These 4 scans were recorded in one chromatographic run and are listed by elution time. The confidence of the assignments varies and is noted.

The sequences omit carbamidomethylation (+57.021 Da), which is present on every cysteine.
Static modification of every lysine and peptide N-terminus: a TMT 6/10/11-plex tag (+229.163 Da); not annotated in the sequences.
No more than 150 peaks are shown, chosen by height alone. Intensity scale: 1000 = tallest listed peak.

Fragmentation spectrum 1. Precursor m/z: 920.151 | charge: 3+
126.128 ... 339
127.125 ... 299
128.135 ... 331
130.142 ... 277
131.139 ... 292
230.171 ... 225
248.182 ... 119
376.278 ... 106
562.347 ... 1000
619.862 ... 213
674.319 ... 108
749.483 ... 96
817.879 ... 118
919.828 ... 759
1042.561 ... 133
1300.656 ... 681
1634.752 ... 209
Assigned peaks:
  376.278 y1 +K
  749.483 y4 +PLY
  562.347 y7²⁺ +FRA
  619.862 y8²⁺ +D
  1042.561 y13²⁺
  674.319 b4
  1634.752 b10
  817.879 b10²⁺
  230.171 tag ion
  126.128 reporter ion
  127.125 reporter ion
  128.135 reporter ion
  130.142 reporter ion
  131.139 reporter ion
Plausible peptides:
#1 AEEDEDKEDDFRAPLYK picked at isotope +1: strong, 90%
PTMs: only the fixed ones; Theoretical neutral mass: 2756.4113 Da; Backbone bonds with an ion: 5 of 16; Source protein: Palmitoyltransferase ZDHHC5 (ZDHHC5, Q9C0B5); Taxon: Homo sapiens; Measured neutral mass: 2757.431 Da (M+1 peak)

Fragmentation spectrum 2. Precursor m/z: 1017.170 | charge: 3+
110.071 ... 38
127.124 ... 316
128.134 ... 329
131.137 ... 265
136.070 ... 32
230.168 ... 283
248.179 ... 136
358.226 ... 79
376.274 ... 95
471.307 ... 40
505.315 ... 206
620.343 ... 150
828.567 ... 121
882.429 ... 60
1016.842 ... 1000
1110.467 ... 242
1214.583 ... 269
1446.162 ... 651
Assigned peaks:
  376.274 y1 +K
  505.315 y2 +E
  620.343 y3 +D
  882.429 y5 +FD
  1110.467 y14²⁺
  358.226 b1 +Q
  471.307 b2 +L
  828.567 b3 +K
  1214.583 b14²⁺
  230.168 tag ion
  127.124 reporter ion
  128.134 reporter ion
  131.137 reporter ion
Plausible peptides:
#1 QLKPWCWYCNRDFDDEK picked at isotope +2: moderate, 80%
#2 QLKPWCWYCN(+0.98)RDFDDEK picked at isotope +1: very weak, 5%
Source protein: BUB3-interacting and GLEBS motif-containing protein ZNF207 (ZNF207, O43670); Taxon: Homo sapiens; Measured neutral mass: 3048.488 Da (M+2 peak)

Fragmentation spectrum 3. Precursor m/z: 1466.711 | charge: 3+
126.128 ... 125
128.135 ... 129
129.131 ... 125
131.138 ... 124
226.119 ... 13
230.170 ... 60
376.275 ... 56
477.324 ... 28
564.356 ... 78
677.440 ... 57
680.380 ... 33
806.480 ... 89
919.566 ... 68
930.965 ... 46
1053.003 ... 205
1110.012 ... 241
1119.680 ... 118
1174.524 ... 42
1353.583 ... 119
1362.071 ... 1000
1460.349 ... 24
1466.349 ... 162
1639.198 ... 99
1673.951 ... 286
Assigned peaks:
  376.275 y1 +K
  477.324 y2 +T
  564.356 y3 +S
  677.440 y4 +L
  806.480 y5 +E
  919.566 y6 +I
  1119.680 y8 +SL
  1673.951 y13
  680.380 b8²⁺
  930.965 b13²⁺
  1053.003 b15²⁺ +ED
  1353.583 b20-H2O²⁺
  226.119 internal-PQ
  230.170 tag ion
  126.128 reporter ion
  128.135 reporter ion
  129.131 reporter ion
  131.138 reporter ion
Plausible peptides:
#1 RKEAEGTEEGGEEEDDEEMDPQTIDSLIELSTK picked at isotope +1: strong, 90%
PTMs: only the fixed ones; Theoretical neutral mass: 4396.1208 Da; Backbone bonds with an ion: 11 of 32; Source protein: Neurosecretory protein VGF (VGF, O15240); Taxon: Homo sapiens; Measured neutral mass: 4397.111 Da (M+1 peak)

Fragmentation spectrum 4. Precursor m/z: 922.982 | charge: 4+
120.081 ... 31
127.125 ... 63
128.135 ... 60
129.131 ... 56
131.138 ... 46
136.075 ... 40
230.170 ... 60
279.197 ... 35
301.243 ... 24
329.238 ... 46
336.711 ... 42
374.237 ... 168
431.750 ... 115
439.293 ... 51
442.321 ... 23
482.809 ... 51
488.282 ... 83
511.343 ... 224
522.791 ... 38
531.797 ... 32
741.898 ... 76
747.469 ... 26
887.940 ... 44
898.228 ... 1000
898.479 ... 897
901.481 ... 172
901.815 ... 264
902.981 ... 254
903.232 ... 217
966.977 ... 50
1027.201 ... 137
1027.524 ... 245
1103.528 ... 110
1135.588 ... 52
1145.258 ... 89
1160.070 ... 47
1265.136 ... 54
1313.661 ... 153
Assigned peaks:
  747.469 y5
  374.237 y5²⁺
  431.750 y6²⁺ +D
  1135.588 y9 +SAD
  887.940 y14²⁺
  966.977 y16²⁺ +SA
  1103.528 y19²⁺ +GSE
  1160.070 y20²⁺ +I
  1265.136 y22²⁺ +PL
  1313.661 y23²⁺ +P
  1027.201 y27³⁺
  329.238 b1 +V
  442.321 b2 +L
  488.282 b6²⁺
  531.797 b7²⁺ +S
  511.343 b3-H3PO4
  439.293 b6-H3PO4²⁺
  482.809 b7-H3PO4²⁺
  522.791 b7-H2O²⁺
  301.243 a1
  898.228 precursor-H3PO4⁴⁺
  120.081 imm. F
  136.075 imm. Y
  230.170 tag ion
  127.125 reporter ion
  128.135 reporter ion
  129.131 reporter ion
  131.138 reporter ion
  898.479 precursor-H3PO4⁴⁺ isotope
Plausible peptides:
#1 VLS(+79.97)PLRSPPLIGSESAYESFLSADDKASGR picked at isotope +1: strong, 90%
PTMs: phosphorylation on S3; Theoretical neutral mass: 3686.8963 Da; Backbone bonds with an ion: 13 of 29; Source protein: Microtubule-associated protein 1B (MAP1B, P46821); Taxon: Homo sapiens; Measured neutral mass: 3687.899 Da (M+1 peak)

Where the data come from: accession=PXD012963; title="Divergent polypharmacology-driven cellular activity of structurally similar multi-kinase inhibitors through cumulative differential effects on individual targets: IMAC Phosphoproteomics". Sample organism: Homo sapiens. H1155 cells treated 3 h with 1 µM drug or DMSO; TMT 6-plex labelling, basic pH reversed-phase fractionation into 12 fractions, IMAC phosphopeptide enrichment; nano C18 LC, 120 min gradient, Q Exactive Plus data-dependent MS/MS. Digestion: trypsin.